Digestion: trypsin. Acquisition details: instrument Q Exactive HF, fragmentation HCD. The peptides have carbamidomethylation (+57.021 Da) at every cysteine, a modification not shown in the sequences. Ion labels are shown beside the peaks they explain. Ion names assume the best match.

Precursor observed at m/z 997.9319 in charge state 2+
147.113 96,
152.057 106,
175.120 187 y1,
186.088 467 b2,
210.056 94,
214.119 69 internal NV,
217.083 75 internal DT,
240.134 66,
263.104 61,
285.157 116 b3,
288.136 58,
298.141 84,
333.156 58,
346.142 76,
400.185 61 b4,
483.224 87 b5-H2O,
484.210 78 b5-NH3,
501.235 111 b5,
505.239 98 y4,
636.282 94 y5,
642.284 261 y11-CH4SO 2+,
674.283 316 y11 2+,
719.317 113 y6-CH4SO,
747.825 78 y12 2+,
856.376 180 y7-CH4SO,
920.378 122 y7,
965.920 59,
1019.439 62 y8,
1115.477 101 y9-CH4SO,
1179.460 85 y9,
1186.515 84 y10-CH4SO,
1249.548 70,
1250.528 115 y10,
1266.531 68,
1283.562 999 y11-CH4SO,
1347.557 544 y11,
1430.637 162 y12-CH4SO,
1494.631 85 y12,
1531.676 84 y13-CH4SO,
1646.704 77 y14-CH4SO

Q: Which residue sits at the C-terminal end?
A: Arginine, symbol R.

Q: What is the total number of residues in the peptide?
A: Number of residues: 17.

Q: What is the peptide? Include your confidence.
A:
#1 ANVDTFPACVHM(+15.99)MSNER, probability 0.90
#2 ANVDTFPACVHMM(+15.99)SNER, probability 0.05
The peaks do not settle the modification site.

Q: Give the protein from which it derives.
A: Large ribosomal subunit protein uL16 (rpl-10L, Q09533, Caenorhabditis elegans), residues 41 to 57.

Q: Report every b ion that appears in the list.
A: b2, b3, b4 and b5.

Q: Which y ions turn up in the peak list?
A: y1, y4, y5, y7, y8, y9, y10, y11 and y12.